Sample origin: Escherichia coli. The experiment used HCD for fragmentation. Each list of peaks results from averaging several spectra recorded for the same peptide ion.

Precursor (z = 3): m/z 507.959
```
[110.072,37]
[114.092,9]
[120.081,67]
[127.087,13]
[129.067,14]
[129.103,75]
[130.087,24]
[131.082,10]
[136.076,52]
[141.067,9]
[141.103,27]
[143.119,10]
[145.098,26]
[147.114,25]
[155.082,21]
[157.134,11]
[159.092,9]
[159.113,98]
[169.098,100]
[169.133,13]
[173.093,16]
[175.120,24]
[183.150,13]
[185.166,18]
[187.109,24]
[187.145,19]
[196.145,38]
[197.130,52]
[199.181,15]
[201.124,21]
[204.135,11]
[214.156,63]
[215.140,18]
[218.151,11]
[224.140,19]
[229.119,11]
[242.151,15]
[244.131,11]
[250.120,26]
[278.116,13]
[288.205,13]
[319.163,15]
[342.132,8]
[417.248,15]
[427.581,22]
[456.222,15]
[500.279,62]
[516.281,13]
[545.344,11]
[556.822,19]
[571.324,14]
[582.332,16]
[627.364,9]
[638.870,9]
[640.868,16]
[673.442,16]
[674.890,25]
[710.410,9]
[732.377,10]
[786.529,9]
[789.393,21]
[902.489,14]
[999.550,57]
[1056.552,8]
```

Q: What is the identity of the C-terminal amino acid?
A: K, that is, lysine.

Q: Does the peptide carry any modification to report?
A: Negative.

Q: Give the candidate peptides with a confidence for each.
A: QLPALPDELKAQAK [confident]

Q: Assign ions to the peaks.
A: 147.114 is y1+, 218.151 is y2+, 417.248 is y4+, 545.344 is y5+, 999.550 is y9+, 500.279 is y9++, 556.822 is y10++, 640.868 is y12++, 427.581 is y12+++, 242.151 is b2+, 129.103 is y1-H2O+, 130.087 is y1-NH3+, 201.124 is y2-NH3+, 224.140 is b2-H2O+, 214.156 is a2+, 342.132 is internal-PDE